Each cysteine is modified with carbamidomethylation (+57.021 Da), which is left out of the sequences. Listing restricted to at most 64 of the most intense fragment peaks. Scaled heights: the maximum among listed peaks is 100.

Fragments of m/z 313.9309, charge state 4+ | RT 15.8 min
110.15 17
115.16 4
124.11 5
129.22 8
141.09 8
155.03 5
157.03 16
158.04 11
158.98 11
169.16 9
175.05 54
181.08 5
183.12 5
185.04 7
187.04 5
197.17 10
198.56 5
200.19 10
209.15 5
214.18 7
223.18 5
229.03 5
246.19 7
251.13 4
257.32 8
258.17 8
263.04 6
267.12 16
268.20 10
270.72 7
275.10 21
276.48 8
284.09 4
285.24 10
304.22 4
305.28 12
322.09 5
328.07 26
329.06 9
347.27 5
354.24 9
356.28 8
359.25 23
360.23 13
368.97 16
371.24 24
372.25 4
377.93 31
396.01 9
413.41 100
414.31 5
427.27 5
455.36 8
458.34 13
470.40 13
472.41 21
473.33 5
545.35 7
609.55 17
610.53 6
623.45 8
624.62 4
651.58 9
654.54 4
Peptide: HHAAGAVHLLAR
Confidence: very high, 99%
Monoisotopic mass: 1251.6949 Da | Backbone bonds with an ion: 7 of 11 | Neutral mass: 1251.694 Da
Fragment annotation: 175.05 [y1 +R], 246.19 [y2 +A], 359.25 [y3 +L], 472.41 [y4 +L], 609.55 [y5 +H], 305.28 [y5++], 275.10 [b2 +HH], 545.35 [b6], 157.03 [y1-H2O], 455.36 [y4-NH3], 328.07 [b3-H2O], 110.15 [Imm-H], 473.33 [y4 isotope], 610.53 [y5 isotope]

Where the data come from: The material is from Methylorubrum extorquens PA1. Recorded for this sample: strain: PA1; material: bacterial cells. The digesting enzyme was trypsin. Measured on Orbitrap Fusion (HCD). The fragment scans are low resolution (about ±0.5 m/z).